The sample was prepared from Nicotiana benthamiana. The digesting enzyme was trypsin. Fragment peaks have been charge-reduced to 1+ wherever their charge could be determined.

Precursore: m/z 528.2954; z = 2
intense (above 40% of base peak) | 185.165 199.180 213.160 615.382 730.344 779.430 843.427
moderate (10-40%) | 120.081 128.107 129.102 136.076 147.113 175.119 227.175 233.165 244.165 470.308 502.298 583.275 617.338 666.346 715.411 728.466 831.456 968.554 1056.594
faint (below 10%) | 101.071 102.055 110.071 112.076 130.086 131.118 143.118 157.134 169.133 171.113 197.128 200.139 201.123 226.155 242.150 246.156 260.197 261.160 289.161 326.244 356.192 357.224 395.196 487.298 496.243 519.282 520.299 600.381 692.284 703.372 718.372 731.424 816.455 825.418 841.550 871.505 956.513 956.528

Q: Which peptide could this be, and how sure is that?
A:
1) VLLFSTM(+15.99)TK (confidence 99%)

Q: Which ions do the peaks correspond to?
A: 147.11 -> y1; 395.20 -> y3; 496.24 -> y4; 583.28 -> y5; 730.34 -> y6; 843.43 -> y7; 956.51 -> y8; 213.16 -> b2; 326.24 -> b3; 129.10 -> y1-H2O; 130.09 -> y1-NH3; 666.35 -> y6-CH4SO; 779.43 -> y7-CH4SO; 825.42 -> y7-H2O; 185.17 -> a2; 120.08 -> imm. F

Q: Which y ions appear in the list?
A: y1, y3, y4, y5, y6, y7 and y8.

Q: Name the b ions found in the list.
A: b2 and b3.

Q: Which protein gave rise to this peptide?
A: ATP-dependent helicase BRM (LOC104238854, A0A1U7XYM9, Nicotiana sylvestris), residues 1350 to 1358; the same sequence is also encoded elsewhere (other genes: 3).